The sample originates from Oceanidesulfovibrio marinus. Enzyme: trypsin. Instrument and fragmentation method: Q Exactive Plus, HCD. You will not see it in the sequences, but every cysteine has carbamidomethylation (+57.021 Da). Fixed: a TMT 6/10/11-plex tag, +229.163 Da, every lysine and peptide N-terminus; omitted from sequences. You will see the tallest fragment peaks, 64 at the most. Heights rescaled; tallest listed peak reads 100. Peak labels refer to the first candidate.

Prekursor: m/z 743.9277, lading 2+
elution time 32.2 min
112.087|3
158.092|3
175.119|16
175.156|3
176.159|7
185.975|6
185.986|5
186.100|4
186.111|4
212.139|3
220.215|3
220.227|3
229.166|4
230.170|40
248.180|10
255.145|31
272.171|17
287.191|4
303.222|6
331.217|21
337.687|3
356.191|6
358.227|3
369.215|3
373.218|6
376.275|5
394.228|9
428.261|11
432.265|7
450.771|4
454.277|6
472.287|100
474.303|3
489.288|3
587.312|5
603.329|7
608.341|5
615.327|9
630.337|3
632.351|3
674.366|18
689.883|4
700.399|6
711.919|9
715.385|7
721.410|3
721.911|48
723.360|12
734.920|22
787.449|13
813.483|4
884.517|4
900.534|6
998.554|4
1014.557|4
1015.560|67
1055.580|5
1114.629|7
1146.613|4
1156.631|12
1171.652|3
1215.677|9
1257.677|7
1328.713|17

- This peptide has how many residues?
  Number of residues: 12.

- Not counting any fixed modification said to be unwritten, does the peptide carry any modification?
  No, there is none to report.

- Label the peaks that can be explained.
  Imm-R-NH3 (112.087), y1-NH3 (158.092), y1 (175.119), cleaved tag (230.170), y2-NH3 (255.145), y2 (272.171), a1 (303.222), b1 (331.217), y3-NH3 (356.191), y3 (373.218), b2 (432.265), y4-H2O (454.277), y4 (472.287), b3 (489.288), y5 (587.312), b4 (603.329), b5 (674.366), y6 (700.399), prec-H2O²⁺ (734.920), b6 (787.449), y7 (813.483), y8 (884.517), b7 (900.534), y9 (998.554), b8 (1015.560), y10 (1055.580), b9 (1114.629), y11 (1156.631), b10 (1215.677)

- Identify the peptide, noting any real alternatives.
  TTGNAILDVTPR (secure)